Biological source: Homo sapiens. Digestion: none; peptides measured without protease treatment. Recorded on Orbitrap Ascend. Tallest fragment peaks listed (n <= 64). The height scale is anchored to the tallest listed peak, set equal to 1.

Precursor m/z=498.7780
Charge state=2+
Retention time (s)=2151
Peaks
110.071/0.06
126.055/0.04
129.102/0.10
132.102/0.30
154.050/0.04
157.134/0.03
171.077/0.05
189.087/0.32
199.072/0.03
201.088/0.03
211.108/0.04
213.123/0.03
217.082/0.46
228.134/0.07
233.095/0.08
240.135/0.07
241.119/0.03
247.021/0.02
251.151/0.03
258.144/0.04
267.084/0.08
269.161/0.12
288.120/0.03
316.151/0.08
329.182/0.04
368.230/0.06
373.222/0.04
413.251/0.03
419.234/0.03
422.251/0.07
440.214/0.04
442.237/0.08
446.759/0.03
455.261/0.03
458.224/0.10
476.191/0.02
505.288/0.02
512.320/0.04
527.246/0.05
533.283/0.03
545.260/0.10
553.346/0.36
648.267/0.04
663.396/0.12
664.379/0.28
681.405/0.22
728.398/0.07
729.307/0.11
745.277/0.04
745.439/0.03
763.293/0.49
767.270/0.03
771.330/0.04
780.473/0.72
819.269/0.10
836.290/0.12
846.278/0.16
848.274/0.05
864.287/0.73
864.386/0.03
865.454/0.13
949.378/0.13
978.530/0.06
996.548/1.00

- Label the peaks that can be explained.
  prec 996.548, y7 780.473, b2 217.082, y5 553.346, a2 189.087, y1 132.102, y6-NH3 664.379, y6 681.405, b8 865.454, y2 269.161, b3 316.151, int. VQ 228.134, int. GKVH 422.251, b7 728.398, imm H 110.071, y3 368.230, int. VQGK 413.251, y2-H2O 251.151, b2-H2O 199.072, y8 2+ 455.261

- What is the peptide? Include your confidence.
  * SEVQGKVHL - very high, 99%

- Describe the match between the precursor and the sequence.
  Calc. m/z 498.7773, error +1.5 ppm.

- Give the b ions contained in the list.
  b2, b3, b7 and b8.